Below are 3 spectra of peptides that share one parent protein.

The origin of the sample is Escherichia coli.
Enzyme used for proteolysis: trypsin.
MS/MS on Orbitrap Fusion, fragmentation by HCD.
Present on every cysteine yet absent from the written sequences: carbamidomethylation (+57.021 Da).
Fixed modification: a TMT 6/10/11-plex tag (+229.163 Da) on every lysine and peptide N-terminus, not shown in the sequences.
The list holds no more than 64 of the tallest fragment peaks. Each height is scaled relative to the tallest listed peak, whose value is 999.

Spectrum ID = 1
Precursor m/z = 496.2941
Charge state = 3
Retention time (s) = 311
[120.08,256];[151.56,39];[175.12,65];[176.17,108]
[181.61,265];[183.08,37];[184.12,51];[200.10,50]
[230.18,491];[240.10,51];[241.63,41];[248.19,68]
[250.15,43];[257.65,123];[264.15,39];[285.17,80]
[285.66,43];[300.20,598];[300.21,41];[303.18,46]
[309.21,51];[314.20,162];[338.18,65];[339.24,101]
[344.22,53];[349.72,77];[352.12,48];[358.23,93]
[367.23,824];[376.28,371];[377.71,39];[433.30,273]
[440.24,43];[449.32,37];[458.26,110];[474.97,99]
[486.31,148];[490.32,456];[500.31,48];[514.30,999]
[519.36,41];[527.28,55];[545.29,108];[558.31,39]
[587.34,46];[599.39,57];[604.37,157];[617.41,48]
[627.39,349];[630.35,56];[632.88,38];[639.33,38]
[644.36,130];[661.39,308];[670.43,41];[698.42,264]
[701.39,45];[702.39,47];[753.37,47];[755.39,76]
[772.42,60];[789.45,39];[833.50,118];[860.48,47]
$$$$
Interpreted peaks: 514.30: b2 | 367.23: b1 | 490.32: y3 | 376.28: y1 | 627.39: b3 | 661.39: y5 | 433.30: y2 | 698.42: b4 | 120.08: F immonium | 314.20: b3^2 | 604.37: y4 | 486.31: a2 | 644.36: y5-17 | 257.65: b2^2 | 339.24: a1 | 349.72: b4^2 | 772.42: y6-17 | 599.39: a3 | 184.12: b1^2 | 860.48: y7 | 587.34: y4-17 | 670.43: a4 | 789.45: y6
Assignment: HFIAQGNGGK (confident)

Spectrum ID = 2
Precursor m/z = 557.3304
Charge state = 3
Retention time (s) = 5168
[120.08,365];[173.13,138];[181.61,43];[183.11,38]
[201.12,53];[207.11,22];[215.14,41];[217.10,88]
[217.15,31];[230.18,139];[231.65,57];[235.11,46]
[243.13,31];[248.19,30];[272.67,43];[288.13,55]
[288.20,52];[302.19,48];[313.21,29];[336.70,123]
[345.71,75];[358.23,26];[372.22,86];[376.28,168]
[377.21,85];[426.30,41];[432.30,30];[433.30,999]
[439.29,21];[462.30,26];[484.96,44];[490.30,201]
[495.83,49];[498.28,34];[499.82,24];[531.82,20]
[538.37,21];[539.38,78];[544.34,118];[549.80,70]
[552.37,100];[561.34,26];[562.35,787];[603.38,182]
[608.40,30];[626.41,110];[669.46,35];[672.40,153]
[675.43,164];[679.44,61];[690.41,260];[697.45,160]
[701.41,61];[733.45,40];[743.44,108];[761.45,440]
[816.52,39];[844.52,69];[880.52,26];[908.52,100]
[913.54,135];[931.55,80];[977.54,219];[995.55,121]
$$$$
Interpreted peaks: 433.30: y2 | 562.35: y3 | 761.45: b5 | 120.08: F immonium | 690.41: b4 | 977.54: b7-18 | 490.30: b2 | 603.38: b3 | 376.28: y1 | 675.43: y4 | 697.45: b5-64 | 672.40: b4-18 | 995.55: b7 | 544.34: y3-18 | 626.41: b4-64 | 743.44: b5-18 | 908.52: b6 | 377.21: b1 | 931.55: b7-64 | 539.38: b3-64 | 844.52: b6-64 | 272.67: y3-18^2 | 426.30: b2-64 | 733.45: a5 | 217.15: y2^2 | 880.52: a6 | 462.30: a2
Assignment: M[Oxidation]ILSAFSLEGK (confident)

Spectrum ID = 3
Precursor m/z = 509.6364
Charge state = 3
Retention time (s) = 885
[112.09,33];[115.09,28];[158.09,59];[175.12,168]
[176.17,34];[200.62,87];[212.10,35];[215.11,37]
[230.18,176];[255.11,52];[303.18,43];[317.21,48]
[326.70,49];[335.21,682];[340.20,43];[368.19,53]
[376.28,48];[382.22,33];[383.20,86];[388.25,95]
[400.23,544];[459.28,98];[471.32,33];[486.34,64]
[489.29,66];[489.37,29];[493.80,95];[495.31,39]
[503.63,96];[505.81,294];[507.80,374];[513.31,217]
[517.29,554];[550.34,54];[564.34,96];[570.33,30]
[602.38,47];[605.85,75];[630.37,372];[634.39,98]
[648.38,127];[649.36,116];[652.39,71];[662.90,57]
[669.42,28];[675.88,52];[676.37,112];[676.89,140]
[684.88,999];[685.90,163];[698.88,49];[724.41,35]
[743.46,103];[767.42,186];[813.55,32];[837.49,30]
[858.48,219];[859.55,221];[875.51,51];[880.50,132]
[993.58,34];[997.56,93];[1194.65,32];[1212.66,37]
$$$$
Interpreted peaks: 335.21: y6^2 | 400.23: y4 | 507.80: b7^2 | 630.37: b4 | 505.81: y9^2 | 858.48: b6 | 513.31: y5 | 767.42: y7-17 | 175.12: y1 | 676.89: b11^2 | 880.50: y8-17 | 648.38: b10^2 | 743.46: b5 | 503.63: precursor-18^3 | 564.34: b8^2 | 997.56: b7-17 | 200.62: y4^2 | 383.20: y4-17 | 605.85: y11^2 | 652.39: y6-17 | 158.09: y1-17 | 326.70: y6-17^2 | 303.18: y3 | 215.11: y2-17 | 993.58: y9-17 | 382.22: y4-18 | 112.09: R-17 immonium | 570.33: y10^2 | 669.42: y6
Assignment: SAEILDRIPAGR (confident)

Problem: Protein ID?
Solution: 2-dehydro-3-deoxy-D-gluconate 5-dehydrogenase (kduD, P37769).

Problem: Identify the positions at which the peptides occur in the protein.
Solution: MILSAFSLEGK (1-11), HFIAQGNGGK (130-139), SAEILDRIPAGR (206-217).

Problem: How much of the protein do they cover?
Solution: 33/253 residues (13%).